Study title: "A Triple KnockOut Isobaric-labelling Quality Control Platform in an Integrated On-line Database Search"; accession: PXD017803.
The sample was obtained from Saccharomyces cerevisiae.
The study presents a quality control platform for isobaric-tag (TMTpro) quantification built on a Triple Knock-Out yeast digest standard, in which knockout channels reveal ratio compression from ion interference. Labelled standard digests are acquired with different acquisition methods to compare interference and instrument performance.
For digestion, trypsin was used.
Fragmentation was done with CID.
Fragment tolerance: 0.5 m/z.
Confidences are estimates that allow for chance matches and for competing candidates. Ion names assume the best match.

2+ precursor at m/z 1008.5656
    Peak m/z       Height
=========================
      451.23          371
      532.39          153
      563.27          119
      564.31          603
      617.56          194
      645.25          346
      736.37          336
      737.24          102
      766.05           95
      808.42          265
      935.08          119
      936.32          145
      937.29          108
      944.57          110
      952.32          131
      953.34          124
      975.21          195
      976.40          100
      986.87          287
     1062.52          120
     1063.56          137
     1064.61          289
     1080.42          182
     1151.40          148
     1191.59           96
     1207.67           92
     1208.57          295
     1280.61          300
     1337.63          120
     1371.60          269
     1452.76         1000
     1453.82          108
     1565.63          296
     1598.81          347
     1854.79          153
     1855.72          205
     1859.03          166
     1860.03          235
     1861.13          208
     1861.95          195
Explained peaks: 451.23 y1, 532.39 b2, 564.31 y2, 617.56 a3, 645.25 b3, 736.37 y4, 737.24 y4 M+1, 808.42 b4, 936.32 b5, 937.29 b5 M+1, 952.32 y6, 1062.52 y7-H2O, 1063.56 y7-NH3, 1064.61 b6, 1080.42 y7, 1151.40 b7, 1191.59 y8-NH3, 1208.57 y8, 1280.61 b8, 1337.63 b9, 1371.60 y9, 1452.76 b10, 1453.82 b10 M+1, 1565.63 b11, 1598.81 y11
ID: [+304.2054]-LNIYQQSEGDLK[+304.2054] - high, 99%
Elemental formula: C75[13C]14H146N22[15N]2O28
Theoretical neutral mass: 2015.1149 Da
Mass error: +0.9 ppm
Cleavages seen: 11 of 11
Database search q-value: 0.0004
Protein: Nucleolar protein 16 (NOP16, P40007)
Neutral mass: 2015.117 Da
Order not fixed by the main ion series: none